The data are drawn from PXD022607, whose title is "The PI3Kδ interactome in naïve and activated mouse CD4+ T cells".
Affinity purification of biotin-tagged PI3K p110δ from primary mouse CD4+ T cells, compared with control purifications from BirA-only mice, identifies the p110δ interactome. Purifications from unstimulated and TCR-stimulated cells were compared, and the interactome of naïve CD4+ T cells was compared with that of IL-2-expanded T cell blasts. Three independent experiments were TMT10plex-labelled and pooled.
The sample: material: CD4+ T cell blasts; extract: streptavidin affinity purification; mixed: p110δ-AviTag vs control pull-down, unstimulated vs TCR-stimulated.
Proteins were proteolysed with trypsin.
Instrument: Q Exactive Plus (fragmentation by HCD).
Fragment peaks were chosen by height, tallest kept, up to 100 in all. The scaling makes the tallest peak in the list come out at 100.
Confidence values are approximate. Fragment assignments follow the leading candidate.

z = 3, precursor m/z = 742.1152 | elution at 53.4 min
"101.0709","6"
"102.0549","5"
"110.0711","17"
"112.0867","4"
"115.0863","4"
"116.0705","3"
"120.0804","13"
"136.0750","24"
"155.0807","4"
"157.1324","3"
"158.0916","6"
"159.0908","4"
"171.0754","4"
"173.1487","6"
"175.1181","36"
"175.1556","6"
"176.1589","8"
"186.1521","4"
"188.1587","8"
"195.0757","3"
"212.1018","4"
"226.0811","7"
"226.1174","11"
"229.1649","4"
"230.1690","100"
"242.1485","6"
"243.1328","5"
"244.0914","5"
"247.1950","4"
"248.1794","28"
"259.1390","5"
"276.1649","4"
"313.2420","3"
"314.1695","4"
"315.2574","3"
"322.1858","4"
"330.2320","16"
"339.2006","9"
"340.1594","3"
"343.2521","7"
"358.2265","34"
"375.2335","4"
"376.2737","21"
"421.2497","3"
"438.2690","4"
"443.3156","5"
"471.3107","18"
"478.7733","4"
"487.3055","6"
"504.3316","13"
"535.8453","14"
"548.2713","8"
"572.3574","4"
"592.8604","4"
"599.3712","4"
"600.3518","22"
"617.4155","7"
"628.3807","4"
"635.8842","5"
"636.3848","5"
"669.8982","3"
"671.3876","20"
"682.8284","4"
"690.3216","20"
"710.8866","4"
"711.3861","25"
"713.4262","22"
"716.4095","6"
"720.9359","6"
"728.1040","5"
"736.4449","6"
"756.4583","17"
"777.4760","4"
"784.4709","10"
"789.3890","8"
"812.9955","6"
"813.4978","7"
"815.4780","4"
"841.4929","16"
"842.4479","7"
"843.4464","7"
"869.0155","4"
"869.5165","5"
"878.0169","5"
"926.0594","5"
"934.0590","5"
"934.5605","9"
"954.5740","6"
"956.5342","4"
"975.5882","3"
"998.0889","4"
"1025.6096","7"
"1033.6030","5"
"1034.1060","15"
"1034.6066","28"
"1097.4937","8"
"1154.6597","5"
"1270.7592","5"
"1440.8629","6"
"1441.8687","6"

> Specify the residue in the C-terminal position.
R, that is, arginine.

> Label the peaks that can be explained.
175.12 y1+
276.16 y2+
375.23 y3+
713.43 y6+
535.85 y7++
1270.76 y9+
635.88 y9++
1440.86 y11+
720.94 y11++
777.48 y12++
813.00 y13++
934.06 y15++
358.23 b1+
471.31 b2+
600.35 b3+
671.39 b4+
784.47 b5+
841.49 b6+
954.57 b7+
1025.61 b8+
1154.66 b9+
756.46 b10++
869.02 b12++
158.09 y1-NH3+
259.14 y2-NH3+
330.23 a1+
443.32 a2+
572.36 a3+
813.50 a6+
736.44 p-NH3+++
242.15 int(ALG)
314.17 int(LEA)
339.20 int(PQL)
438.27 int(PQLV)
101.07 imm(Q)
102.05 imm(E)
112.09 imm(R-NH3)
230.17 tag ion
636.38 y9++ isotope
869.52 b12++ isotope
934.56 y15++ isotope
1441.87 y11+ isotope

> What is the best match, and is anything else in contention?
[+229.1629]-QLEALGLAEK[+229.1629]PQLVTR
Confidence: high, 99%

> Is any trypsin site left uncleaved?
The peptide contains none.

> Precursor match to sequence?
We calculate m/z 742.1192, so the error is -5.3 ppm.